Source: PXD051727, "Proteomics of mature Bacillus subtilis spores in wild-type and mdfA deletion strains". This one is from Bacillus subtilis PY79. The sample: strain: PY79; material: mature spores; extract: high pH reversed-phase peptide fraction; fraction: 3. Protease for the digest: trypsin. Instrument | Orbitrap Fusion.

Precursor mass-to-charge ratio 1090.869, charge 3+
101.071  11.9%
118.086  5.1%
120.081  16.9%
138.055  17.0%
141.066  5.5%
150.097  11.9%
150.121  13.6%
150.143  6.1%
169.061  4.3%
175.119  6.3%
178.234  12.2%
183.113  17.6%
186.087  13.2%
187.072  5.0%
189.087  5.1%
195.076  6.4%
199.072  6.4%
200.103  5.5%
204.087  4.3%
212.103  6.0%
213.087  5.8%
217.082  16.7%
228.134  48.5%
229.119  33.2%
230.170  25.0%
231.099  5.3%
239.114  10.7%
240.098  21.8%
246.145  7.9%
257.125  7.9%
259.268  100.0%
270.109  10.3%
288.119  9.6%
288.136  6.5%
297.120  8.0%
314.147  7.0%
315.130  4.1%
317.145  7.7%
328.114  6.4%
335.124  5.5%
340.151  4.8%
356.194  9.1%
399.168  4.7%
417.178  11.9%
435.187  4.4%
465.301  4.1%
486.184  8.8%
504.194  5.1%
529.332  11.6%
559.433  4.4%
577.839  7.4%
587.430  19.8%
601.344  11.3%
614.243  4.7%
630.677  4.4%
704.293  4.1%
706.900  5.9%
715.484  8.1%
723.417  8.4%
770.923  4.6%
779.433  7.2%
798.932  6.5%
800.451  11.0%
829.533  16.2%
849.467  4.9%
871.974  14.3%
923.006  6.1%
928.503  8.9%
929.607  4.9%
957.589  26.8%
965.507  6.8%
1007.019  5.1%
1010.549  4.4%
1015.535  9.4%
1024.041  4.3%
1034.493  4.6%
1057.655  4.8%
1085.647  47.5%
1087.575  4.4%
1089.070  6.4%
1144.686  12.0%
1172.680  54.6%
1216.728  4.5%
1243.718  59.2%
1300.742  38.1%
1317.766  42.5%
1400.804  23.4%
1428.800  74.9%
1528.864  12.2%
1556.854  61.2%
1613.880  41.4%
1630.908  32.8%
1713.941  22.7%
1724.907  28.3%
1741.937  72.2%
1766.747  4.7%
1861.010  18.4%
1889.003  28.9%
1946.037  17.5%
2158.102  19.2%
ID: (+229.16)-K(+229.16)QNQQSAGQQGQFGTEFASETDAQQV 0.99
Modified residues: a TMT 6/10/11-plex tag on the N-terminus and a TMT 6/10/11-plex tag on K1
Formula: C132[13C]8H218N38[15N]2O50
Protein: Small, acid-soluble spore protein gamma-type (sspE, P07784)
Organism: Bacillus subtilis
Peptide ends: one end was not made by the enzyme
Stretches of unproven order: E16-Q24
Peaks accounted for: 101.07 (imm(Q)) | 118.09 (y1) | 120.08 (imm(F)) | 186.09 (int GQ) | 187.07 (int DA) | 189.09 (int SE-CO) | 199.07 (int SE-H2O) | 200.10 (int AQ) | 213.09 (int TE-H2O) | 217.08 (int SE) | 228.13 (y2-H2O) | 229.12 (y2-NH3) | 230.17 (cleaved tag) | 231.10 (int TE) | 246.15 (y2) | 257.13 (int QQ) | 270.11 (int GTE-H2O) | 288.12 (int GTE) | 314.15 (int GQQ) | 315.13 (int DAQ) | 356.19 (y3-H2O) | 435.19 (int FGTE) | 559.43 (a1) | 577.84 (b6-H2O++) | 587.43 (b1) | 715.48 (b2) | 798.93 (b11-NH3++) | 829.53 (b3) | 957.59 (b4) | 1015.54 (b15-NH3++) | 1024.04 (b15++) | 1057.66 (a5) | 1085.65 (b5) | 1144.69 (a6) | 1172.68 (b6) | 1243.72 (b7) | 1300.74 (b8) | 1400.80 (a9) | 1428.80 (b9) | 1528.86 (a10) | 1556.85 (b10) | 1613.88 (b11) | 1713.94 (a12) | 1724.91 (b12-NH3) | 1741.94 (b12) | 1861.01 (a13) | 1889.00 (b13) | 1946.04 (b14) | 2158.10 (b16-H2O)